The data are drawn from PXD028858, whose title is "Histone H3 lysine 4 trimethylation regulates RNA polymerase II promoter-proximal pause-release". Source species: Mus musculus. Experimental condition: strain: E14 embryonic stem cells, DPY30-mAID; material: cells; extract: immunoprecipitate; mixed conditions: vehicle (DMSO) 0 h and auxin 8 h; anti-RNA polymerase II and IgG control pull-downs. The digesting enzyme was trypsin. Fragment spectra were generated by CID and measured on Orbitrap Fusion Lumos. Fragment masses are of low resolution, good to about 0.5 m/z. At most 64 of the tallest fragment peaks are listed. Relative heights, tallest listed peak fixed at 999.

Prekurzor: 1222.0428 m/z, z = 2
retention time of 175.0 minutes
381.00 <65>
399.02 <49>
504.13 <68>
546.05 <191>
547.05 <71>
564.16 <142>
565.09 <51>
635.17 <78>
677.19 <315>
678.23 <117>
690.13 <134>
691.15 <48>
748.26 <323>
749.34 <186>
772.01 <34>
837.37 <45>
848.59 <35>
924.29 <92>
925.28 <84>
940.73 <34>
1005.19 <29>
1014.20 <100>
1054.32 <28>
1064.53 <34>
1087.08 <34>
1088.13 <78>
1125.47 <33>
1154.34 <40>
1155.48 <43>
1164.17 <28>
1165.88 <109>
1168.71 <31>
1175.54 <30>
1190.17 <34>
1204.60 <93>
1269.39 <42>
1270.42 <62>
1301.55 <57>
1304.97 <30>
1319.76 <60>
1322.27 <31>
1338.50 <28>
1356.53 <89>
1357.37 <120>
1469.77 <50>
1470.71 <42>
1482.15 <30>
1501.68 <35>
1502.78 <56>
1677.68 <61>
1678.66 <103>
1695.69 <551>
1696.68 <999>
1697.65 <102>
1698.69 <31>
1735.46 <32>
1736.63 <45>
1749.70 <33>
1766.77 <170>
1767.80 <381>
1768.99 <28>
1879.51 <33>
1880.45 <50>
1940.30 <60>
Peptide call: (ac)-ADSTFLAPELSDTESM(ox)GEETVR
Estimated confidence: very high, 99%
Chemical formula: C101H159N25O43S; Error: -1.4 ppm; Intensity explained: 53%; Bonds covered: 13 of 21; Protein match: PIH1 domain-containing protein 1 (Pih1d1, Q9CQJ2); Protein positions: 2-23; Precursor neutral mass: 2442.071 Da; Order taken from the database: D2-S3, P8-L10, T13-E14, G17-E18, E19-R22
Peak annotations:
  1695.69 y15
  748.26 b7
  677.19 b6
  546.05 b5-18
  749.34 b7 M+1
  1766.77 y16
  564.16 b5
  690.13 y6
  678.23 b6 M+1
  1165.88 y21^2+
  1678.66 y15-17
  1014.20 y18^2+
  924.29 y8
  1356.53 y12
  635.17 y11^2+
  547.05 b5-18 M+1
  504.13 y4
  1677.68 y15-18
  565.09 b5 M+1
  399.02 b4-18
  691.15 y6 M+1
  837.37 y7
  1736.63 b16-17
  1269.39 y11
  1154.34 y10
  1501.68 b14-18
  1064.53 y19^2+
  1749.70 y16-17
  1338.50 y12-18